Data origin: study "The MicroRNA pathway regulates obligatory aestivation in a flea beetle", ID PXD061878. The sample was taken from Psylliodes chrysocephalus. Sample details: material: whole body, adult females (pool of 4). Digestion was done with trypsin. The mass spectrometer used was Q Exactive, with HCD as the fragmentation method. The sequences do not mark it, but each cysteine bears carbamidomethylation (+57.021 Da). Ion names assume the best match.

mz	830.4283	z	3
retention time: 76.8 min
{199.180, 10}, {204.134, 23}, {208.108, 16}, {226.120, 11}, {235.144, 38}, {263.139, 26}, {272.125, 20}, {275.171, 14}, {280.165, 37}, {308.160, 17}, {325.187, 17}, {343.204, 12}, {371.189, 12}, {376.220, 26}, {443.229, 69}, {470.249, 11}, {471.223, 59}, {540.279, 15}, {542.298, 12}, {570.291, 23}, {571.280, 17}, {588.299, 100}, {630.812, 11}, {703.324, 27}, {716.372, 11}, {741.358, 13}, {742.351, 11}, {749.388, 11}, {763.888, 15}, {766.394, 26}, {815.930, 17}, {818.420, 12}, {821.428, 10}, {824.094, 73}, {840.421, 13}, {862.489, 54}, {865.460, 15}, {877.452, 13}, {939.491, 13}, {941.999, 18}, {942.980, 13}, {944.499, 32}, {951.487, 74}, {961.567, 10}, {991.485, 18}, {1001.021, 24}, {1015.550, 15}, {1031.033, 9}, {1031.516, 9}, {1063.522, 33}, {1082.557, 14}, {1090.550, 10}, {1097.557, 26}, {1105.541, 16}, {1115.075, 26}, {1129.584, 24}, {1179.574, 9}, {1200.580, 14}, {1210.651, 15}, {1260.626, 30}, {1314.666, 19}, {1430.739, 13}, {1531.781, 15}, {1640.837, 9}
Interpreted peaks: y(6)+ 588.299, y(19)++ 951.487, p-H2O+++ 824.094, b(4)-NH3+ 471.223, VY-CO internal 235.144, y(9)+ 944.499, y(12)+ 1260.626, y(7)+ 703.324, y(15)++ 766.394, VY internal 263.139, b(11)-H2O+ 1097.557, y(4)+ 376.220, y(20)++ 1001.021, y(11)+ 1129.584, b(5)-NH3+ 570.291, y(2)+ 204.134, VGD internal 272.125, b(18)-H2O++ 941.999, y(16)++ 815.930, y(6)-NH3+ 571.280, b(3)-NH3+ 308.160, b(3)+ 325.187, b(2)-H2O+ 208.108, y(15)+ 1531.781, y(17)++ 865.460, b(12)-H2O+ 1210.651, y(10)+ 1015.550, y(3)+ 275.171, y(21)++ 1082.557, b(7)-H2O+ 741.358, y(14)+ 1430.739, b(8)-H2O+ 840.421, y(19)-NH3++ 942.980, b(9)-H2O+ 939.491, b(2)+ 226.120, y(12)++ 630.812, b(16)-NH3+ 1640.837
Sequence: QPVYVGDVVTGIMNAIKDPDTAGK selected as M+1, 0.90
Modified residues: none
Explained intensity: 66%
Protein match: NADH dehydrogenase [ubiquinone] 1 alpha subcomplex subunit 9, mitochondrial (PSYICH_LOCUS11014, A0A9P0GI26)
Precursor neutral mass: 2488.263 Da (M+1 peak)